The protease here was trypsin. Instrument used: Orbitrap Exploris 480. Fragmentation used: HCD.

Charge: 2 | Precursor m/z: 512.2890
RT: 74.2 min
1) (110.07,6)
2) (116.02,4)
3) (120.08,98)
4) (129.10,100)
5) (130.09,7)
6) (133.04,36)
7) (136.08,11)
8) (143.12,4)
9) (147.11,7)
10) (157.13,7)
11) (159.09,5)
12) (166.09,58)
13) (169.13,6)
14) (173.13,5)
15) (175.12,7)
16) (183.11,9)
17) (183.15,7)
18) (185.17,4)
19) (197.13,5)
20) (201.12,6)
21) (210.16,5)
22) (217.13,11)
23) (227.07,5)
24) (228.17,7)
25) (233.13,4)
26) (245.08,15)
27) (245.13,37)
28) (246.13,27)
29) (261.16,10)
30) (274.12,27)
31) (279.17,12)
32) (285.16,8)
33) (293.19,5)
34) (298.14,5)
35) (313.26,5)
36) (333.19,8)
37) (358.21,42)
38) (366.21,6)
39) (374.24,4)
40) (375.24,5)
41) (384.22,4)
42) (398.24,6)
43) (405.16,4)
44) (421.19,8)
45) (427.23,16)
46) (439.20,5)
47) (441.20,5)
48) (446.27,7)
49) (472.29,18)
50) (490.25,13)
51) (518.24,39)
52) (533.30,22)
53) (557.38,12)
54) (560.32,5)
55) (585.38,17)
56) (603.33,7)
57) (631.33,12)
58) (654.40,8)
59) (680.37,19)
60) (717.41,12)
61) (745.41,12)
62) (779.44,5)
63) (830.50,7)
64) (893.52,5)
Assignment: KVPFLC(cam)LF
Certainty: 98%
Modifications: carbamidomethylation on C6 | Molecular formula: C51H78N10O10S | Calculated mass: 1022.5623 Da | Error: +1.1 ppm | Bonds covered: 5 of 7 | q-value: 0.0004 | Neutral mass: 1022.563 Da | Specificity: one end was not made by the enzyme
Fragment ions: 120.08 (imm. F); 133.04 (imm. C(cam)); 166.09 (y1); 210.16 (b2-H2O); 228.17 (b2); 279.17 (y2); 293.19 (b5(2+)); 358.21 (internal PFL); 421.19 (y3-H2O); 439.20 (y3); 472.29 (b4); 518.24 (internal PFLC(cam)); 557.38 (a5); 585.38 (b5); 631.33 (internal PFLC(cam)L); 717.41 (a6); 745.41 (b6)